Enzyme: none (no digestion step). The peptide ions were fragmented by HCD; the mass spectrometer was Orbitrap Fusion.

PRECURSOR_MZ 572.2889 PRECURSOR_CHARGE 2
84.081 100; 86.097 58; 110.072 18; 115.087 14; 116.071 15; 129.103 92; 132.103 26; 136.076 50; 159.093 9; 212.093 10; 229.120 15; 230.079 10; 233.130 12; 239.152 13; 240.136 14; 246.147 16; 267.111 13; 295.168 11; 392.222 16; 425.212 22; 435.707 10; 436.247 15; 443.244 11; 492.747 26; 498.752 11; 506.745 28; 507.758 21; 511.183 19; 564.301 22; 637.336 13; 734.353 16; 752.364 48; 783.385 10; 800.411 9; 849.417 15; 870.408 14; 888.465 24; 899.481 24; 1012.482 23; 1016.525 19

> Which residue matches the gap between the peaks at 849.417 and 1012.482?
The gap comes to 163.065. The residue that fits is tyrosine (Y), residue mass 163.063.

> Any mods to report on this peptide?
No.

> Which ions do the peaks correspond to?
* 132.103 = y1 +I
* 295.168 = y2 +Y
* 392.222 = y3 +P
* 637.336 = b5
* 752.364 = b6 +D
* 849.417 = b7 +P
* 425.212 = b7(2+)
* 1012.482 = b8 +Y
* 506.745 = b8(2+)
* 734.353 = b6-18
* 511.183 = internal-HEED
* 84.081 = immonium K-17
* 86.097 = immonium L/I
* 110.072 = immonium H
* 136.076 = immonium Y

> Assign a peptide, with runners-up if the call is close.
- KLHEEDPYI (prob. 0.99)

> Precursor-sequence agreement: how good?
That is an error of +2.1 ppm, since the calculated m/z is 572.2877.